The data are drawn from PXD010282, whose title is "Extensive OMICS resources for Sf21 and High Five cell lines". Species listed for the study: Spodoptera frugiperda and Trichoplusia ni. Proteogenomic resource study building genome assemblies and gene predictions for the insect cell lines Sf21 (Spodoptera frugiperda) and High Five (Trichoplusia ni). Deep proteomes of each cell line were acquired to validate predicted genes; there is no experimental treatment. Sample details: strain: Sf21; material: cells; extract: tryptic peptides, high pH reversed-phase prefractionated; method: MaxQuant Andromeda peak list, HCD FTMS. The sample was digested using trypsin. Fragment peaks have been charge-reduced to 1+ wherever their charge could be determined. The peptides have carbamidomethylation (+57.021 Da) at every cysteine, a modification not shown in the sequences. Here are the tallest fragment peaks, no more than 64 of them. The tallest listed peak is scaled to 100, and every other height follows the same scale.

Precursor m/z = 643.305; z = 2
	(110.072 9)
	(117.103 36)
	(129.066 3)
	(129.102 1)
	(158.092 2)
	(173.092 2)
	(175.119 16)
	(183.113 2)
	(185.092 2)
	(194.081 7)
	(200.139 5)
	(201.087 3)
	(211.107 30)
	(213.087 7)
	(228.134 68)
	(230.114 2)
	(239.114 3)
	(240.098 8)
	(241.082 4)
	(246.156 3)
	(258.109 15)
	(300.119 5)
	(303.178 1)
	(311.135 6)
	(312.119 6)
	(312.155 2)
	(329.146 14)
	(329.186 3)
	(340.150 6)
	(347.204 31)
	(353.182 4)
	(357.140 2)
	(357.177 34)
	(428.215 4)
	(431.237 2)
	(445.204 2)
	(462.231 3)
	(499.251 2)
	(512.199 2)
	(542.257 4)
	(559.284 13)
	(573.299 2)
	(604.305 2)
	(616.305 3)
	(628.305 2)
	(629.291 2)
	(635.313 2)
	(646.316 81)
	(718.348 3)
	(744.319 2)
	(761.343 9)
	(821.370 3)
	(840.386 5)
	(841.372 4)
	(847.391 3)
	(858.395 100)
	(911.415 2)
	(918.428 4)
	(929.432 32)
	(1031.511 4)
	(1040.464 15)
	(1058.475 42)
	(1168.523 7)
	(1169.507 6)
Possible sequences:
1. VQEAPDSPDTAR - 99%
PTMs: none | Theoretical neutral mass: 1284.5946 Da | Share of listed intensity explained: 82% | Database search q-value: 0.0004 | Residues the ladder does not order: V1-Q2
Labelled peaks:
	(110.072 9) <?>
	(117.103 36) <?>
	(129.066 3) <?>
	(129.102 1) <?>
	(158.092 2) <y1-NH3>
	(173.092 2) <int(TA)>
	(175.119 16) <y1>
	(183.113 2) <?>
	(185.092 2) <int(SP)>
	(194.081 7) <?>
	(200.139 5) <a2>
	(201.087 3) <int(EA)>
	(211.107 30) <b2-NH3>
	(213.087 7) <int(PD)>
	(228.134 68) <b2>
	(230.114 2) <int(QE-CO)>
	(239.114 3) <?>
	(240.098 8) <int(QE-H2O)>
	(241.082 4) <?>
	(246.156 3) <y2>
	(258.109 15) <int(QE)>
	(300.119 5) <int(PDS)>
	(303.178 1) <?>
	(311.135 6) <int(QEA-H2O)>
	(312.119 6) <?>
	(312.155 2) <?>
	(329.146 14) <int(QEA)>
	(329.186 3) <?>
	(340.150 6) <b3-NH3>
	(347.204 31) <y3>
	(353.182 4) <?>
	(357.140 2) <?>
	(357.177 34) <b3>
	(428.215 4) <b4>
	(431.237 2) <?>
	(445.204 2) <y4-NH3>
	(462.231 3) <y4>
	(499.251 2) <?>
	(512.199 2) <int(PDSPD)>
	(542.257 4) <y5-NH3>
	(559.284 13) <y5>
	(573.299 2) <?>
	(604.305 2) <?>
	(616.305 3) <?>
	(628.305 2) <y6-H2O>
	(629.291 2) <y6-NH3>
	(635.313 2) <?>
	(646.316 81) <y6>
	(718.348 3) <?>
	(744.319 2) <y7-NH3>
	(761.343 9) <y7>
	(821.370 3) <?>
	(840.386 5) <y8-H2O>
	(841.372 4) <y8-NH3>
	(847.391 3) <?>
	(858.395 100) <y8>
	(911.415 2) <y9-H2O>
	(918.428 4) <?>
	(929.432 32) <y9>
	(1031.511 4) <?>
	(1040.464 15) <?>
	(1058.475 42) <y10>
	(1168.523 7) <y11-H2O>
	(1169.507 6) <y11-NH3>